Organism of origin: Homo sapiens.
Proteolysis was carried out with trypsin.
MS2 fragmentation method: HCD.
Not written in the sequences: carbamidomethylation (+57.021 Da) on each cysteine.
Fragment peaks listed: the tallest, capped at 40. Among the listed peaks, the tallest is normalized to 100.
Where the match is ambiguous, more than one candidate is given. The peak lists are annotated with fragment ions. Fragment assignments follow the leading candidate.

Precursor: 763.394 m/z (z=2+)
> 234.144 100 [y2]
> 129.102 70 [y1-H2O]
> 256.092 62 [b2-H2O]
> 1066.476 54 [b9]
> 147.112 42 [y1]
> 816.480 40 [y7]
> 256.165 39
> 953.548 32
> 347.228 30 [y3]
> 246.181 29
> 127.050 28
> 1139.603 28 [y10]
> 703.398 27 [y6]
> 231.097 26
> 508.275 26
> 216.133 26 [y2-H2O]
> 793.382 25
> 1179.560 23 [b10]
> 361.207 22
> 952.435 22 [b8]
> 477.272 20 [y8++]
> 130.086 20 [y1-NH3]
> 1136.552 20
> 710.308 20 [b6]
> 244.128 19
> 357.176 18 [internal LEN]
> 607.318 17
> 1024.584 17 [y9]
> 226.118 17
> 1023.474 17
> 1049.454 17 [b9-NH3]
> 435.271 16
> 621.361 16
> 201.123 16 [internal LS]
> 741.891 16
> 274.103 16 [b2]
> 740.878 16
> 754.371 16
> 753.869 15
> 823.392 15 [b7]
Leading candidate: (carb)-TELDAHLENLLSK
Match probability: 0.99
Mods: carbamylation on the N-terminus
Share of listed intensity explained: 62%
Species: Homo sapiens
Precursor neutral mass: 1524.773 Da